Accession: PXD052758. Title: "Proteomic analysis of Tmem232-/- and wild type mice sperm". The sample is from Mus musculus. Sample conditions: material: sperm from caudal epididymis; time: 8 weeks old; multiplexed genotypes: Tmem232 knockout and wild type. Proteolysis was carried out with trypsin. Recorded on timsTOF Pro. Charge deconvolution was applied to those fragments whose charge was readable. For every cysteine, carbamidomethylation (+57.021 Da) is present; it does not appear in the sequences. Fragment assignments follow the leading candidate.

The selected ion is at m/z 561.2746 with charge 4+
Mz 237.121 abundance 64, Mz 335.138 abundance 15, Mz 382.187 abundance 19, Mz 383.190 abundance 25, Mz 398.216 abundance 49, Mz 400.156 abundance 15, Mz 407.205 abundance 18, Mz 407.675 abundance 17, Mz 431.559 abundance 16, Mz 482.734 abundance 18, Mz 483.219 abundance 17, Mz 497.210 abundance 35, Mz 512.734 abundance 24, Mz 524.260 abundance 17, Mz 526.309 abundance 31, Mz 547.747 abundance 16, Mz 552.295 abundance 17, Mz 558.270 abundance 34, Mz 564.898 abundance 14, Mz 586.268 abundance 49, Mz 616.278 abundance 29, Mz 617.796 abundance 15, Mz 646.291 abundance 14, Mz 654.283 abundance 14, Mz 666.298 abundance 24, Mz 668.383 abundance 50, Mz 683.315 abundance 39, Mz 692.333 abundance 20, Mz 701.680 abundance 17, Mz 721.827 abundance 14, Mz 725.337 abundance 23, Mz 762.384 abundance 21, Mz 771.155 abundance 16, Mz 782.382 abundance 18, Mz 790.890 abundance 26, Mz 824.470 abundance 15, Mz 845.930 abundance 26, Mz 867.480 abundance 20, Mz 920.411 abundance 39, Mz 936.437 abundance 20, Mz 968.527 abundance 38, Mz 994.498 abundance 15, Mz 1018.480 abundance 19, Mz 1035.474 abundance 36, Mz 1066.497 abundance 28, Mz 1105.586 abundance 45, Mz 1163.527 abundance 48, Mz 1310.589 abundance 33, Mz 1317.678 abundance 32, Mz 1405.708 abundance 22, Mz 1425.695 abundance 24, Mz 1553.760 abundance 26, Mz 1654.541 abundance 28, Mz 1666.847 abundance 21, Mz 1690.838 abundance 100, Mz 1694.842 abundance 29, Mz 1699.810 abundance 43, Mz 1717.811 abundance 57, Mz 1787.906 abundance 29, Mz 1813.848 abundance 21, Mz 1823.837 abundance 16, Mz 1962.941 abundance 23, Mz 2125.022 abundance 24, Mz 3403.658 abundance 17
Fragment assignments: -
Suggested sequence: unknown
Observed mass: 2241.069 Da